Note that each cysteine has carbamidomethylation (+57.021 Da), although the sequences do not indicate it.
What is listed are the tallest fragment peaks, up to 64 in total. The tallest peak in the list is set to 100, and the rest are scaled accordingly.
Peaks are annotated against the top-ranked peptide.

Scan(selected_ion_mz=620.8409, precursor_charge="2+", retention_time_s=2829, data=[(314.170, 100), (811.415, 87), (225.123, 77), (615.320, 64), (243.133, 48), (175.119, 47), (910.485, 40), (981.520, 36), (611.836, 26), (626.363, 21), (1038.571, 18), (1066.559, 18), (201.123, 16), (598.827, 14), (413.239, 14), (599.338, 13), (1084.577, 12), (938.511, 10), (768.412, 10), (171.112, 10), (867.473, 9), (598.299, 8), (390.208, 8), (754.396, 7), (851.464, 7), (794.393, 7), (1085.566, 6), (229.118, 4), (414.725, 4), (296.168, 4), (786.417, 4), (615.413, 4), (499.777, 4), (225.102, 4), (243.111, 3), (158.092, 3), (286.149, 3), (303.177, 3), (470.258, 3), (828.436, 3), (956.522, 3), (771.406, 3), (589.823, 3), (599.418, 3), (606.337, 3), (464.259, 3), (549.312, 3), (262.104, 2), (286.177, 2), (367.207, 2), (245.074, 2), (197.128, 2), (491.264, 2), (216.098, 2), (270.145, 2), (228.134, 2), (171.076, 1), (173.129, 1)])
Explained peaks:
b3: 314.170
y7-NH3: 811.415
b2-H2O: 225.123
y5: 615.320
b2: 243.133
y1: 175.119
y8-NH3: 910.485
y9-NH3: 981.520
p-H2O++: 611.836
b6: 626.363
a10: 1038.571
b10: 1066.559
b4: 413.239
b9: 938.511
int VA: 171.112
y5-NH3: 598.299
y3: 390.208
y6-NH3: 754.396
b8: 851.464
y7++: 414.725
y9++: 499.777
y1-NH3: 158.092
y2-NH3: 286.149
y2: 303.177
b5: 470.258
y7: 828.436
y8++: 464.259
y10++: 549.312
a3: 286.177
y9-NH3++: 491.264
int QS: 216.098
int AVG: 228.134
Best hit: [Acetyl]-TVAVGRPQSQR (high)
Mods: acetylation on the N-terminus | Formula: C51H89N19O17 | Calculated mass: 1239.6684 Da | Explained intensity: 83% | Bond coverage: 9 of 10 | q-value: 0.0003

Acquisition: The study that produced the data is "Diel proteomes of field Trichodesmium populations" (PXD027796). Digestion enzyme: trypsin. Tandem mass spectra were obtained on Q Exactive HF.